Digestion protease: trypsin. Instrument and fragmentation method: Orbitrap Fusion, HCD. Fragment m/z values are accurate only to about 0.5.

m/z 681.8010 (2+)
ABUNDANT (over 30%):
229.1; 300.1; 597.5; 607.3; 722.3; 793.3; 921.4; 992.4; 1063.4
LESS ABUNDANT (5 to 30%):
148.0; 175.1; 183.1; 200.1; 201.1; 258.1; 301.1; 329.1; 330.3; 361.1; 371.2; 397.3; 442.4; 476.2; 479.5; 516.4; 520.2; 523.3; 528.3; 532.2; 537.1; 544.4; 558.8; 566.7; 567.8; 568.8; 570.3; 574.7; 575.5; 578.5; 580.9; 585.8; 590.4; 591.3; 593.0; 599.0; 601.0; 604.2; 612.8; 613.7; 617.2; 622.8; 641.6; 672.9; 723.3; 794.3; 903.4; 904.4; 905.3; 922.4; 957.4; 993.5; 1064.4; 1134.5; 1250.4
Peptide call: LDAAAQADMDADR - 99%
Modified residues: none | Precursor mass error: -0.5 ppm | Backbone bonds with an ion: 10 of 12 | Neutral mass: 1361.587 Da
Interpreted peaks: {"y1": 175.1, "a2": 201.1, "b2": 229.1, "b3": 300.1, "y3": 361.1, "b4": 371.2, "y7^2+": 397.3, "b5": 442.4, "y4": 476.2, "y10^2+": 532.2, "b6": 570.3, "y5": 607.3, "parent-H2O^2+": 672.9, "y6": 722.3, "y6 iso1": 723.3, "y7": 793.3, "y7 iso1": 794.3, "y8-NH3": 904.4, "y8-NH3 iso1": 905.3, "y8": 921.4, "y8 iso1": 922.4, "y9": 992.4, "y9 iso1": 993.5, "y10": 1063.4, "y10 iso1": 1064.4, "y11": 1134.5}